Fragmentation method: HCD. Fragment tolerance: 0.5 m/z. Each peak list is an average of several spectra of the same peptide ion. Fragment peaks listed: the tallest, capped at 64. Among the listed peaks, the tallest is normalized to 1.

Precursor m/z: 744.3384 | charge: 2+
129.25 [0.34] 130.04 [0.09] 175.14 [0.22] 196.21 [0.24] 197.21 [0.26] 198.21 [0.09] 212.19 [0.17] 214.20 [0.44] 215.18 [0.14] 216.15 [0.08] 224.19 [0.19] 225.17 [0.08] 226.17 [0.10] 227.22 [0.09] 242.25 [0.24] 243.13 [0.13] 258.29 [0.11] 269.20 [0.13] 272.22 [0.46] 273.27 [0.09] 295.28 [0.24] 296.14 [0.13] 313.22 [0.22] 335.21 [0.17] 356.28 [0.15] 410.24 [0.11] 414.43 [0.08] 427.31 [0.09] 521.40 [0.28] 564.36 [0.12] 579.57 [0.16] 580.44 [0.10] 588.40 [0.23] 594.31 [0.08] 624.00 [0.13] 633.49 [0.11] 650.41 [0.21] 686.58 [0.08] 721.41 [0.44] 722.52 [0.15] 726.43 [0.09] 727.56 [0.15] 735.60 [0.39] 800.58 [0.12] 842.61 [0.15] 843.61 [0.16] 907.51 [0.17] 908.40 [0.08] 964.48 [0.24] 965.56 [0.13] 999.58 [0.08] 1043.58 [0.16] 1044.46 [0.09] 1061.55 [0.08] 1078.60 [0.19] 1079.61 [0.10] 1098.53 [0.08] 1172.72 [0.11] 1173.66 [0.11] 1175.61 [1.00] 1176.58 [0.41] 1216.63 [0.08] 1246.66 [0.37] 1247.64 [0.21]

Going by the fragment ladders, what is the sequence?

The precursor ion (m/z 744.3384, charge 2+) has a neutral mass of 1486.662 Da.

From a start of water plus a proton (19.018), the y ions read from the C-terminal end:
y1 175.14: +156.12 = R
y? 335.21: +160.07 = a mass that would fit C + G
y? 521.40: +186.19 = a mass that would fit W, or A + D, or E + G, or S + V
y? 650.41: +129.01 = E
y? 721.41: +71.00 = A
y? 907.51: +186.10 = W
y? 964.48: +56.97 = G
y? 1078.60: +114.12 = N
y? 1175.61: +97.01 = P
y? 1246.66: +71.05 = A
From the last y ion to the whole peptide (MH+): 241.01 = a mass that would fit K/Q + L/I

Beginning at a proton (1.007), read the b ions from the N-terminus:
b2 242.25: +241.24 = a mass that would fit K/Q + L/I
b3 313.22: +70.97 = A
b4 410.24: +97.02 = P

That gives <241.24>APNGWAE<186.19><160.07>R; these steps do not settle the rest.

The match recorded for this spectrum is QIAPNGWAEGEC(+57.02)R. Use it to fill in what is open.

241.24 = QI (calculated 241.143)
186.19 = GE (calculated 186.064)
160.07 = C(+57.02) (calculated 160.031)
Total: 1486.662 Da calculated, 1486.662 Da from the precursor.

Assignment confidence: almost certain
Identified fragments:
m/z 1175.61: y10
m/z 214.20: a2
m/z 721.41: y6
m/z 1176.58: y10 M+1
m/z 735.60: prec-H2O^2+
m/z 1246.66: y11
m/z 521.40: y4
m/z 964.48: y8
m/z 295.28: b3-H2O
m/z 242.25: b2
m/z 588.40: y10^2+
m/z 175.14: y1
m/z 313.22: b3
m/z 650.41: y5
m/z 1247.64: y11 M+1
m/z 1078.60: y9
m/z 224.19: b2-H2O
m/z 907.51: y7
m/z 335.21: y2
m/z 722.52: y6 M+1
m/z 624.00: y11^2+
m/z 965.56: y8 M+1
m/z 564.36: b6-NH3
m/z 410.24: b4
m/z 1079.61: y9 M+1
m/z 1061.55: y9-NH3
m/z 908.40: y7 M+1